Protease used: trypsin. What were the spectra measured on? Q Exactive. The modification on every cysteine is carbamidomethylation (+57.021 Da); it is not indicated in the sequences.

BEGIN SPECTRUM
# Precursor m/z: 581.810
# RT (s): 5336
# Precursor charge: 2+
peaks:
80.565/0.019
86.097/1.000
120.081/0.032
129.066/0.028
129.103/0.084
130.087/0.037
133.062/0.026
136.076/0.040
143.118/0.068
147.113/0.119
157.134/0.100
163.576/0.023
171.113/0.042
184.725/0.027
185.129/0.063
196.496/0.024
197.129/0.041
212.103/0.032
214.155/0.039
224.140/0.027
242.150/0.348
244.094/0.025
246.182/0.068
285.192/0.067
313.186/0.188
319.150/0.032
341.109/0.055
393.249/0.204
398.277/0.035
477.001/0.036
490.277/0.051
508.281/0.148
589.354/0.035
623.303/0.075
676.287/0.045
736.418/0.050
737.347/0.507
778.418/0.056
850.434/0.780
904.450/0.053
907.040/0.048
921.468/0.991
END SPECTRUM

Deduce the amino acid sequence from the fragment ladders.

The uncharged mass of the precursor at m/z 581.810 (2+) is 1161.605 Da.

The y ions, taken from the C-terminus, build up from water plus a proton (19.018):
y1 147.113: +128.095 = K
y2 246.182: +99.069 = V
y3 393.249: +147.067 = F
y4 508.281: +115.032 = a gap consistent with D
y5 623.303: +115.022 = D
y6 737.347: +114.044 = N
y7 850.434: +113.087 = L/I
y8 921.468: +71.034 = A
Gap from the last y ion to MH+: 241.14 = tentatively L/I + Q, order unknown

Reading from the N-terminal end, the b series starts at a proton (1.007):
b ion 129.066: +128.059 = tentatively Q, or A + G, order unknown
b ion 242.150: +113.084 = L/I
b ion 313.186: +71.036 = A

Result: <128.059>LALND<115.032>FVK, incomplete where a mass is shown. Mass does not tell L from I, so L stands for either.

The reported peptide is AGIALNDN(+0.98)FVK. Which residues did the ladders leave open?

- AG: calculated 128.059, observed 128.059
- N(+0.98): calculated 115.027, observed 115.032
Calculated mass 1161.603 Da; observed 1161.605 Da.

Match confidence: 99%
Peak annotations:
  86.097 Imm-L/I
  120.081 Imm-F
  129.066 b2
  129.103 y1-H2O
  130.087 y1-NH3
  143.118 GI-CO internal
  147.113 y1
  157.134 IA-CO internal
  171.113 GI internal
  185.129 IA internal
  214.155 a3
  224.140 b3-H2O
  242.150 b3
  246.182 y2
  285.192 a4
  313.186 b4
  393.249 y3
  508.281 y4
  623.303 y5
  737.347 y6
  850.434 y7
  904.450 y8-NH3
  921.468 y8